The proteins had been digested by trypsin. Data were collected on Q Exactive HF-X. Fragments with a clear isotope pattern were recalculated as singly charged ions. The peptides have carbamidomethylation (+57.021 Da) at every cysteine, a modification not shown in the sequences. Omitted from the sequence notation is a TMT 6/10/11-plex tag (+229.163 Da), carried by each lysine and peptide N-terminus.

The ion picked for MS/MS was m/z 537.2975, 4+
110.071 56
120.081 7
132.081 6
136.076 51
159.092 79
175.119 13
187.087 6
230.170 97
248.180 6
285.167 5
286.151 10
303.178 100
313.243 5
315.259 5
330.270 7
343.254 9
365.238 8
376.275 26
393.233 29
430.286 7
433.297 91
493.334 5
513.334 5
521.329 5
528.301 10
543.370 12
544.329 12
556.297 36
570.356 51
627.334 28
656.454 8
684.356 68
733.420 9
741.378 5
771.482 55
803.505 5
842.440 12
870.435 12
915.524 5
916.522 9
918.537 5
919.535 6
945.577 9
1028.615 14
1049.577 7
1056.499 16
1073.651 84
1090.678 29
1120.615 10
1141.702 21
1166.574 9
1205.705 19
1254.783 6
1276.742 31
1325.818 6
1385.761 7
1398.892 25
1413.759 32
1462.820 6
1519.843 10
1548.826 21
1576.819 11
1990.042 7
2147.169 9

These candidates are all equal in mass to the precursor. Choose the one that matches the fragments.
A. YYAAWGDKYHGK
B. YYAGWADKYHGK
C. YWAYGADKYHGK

(B)

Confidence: firm
Ion assignments:
230.17  cleaved tag
433.30  y2
1073.65  y5-NH3
159.09  imm. W
684.36  b4
110.07  imm. H
136.08  imm. Y
570.36  y3
556.30  b2
1413.76  b8
1276.74  y7
1090.68  y5
393.23  b1
627.33  b3
376.28  y1
1548.83  a9
1205.71  y6
1056.50  b7
870.44  b5
544.33  int. ADK
842.44  a5
1576.82  b9
528.30  a2
1519.84  y9
733.42  y4
365.24  a1
1385.76  a8
1462.82  y8
521.33  int. KY
493.33  int. KY-CO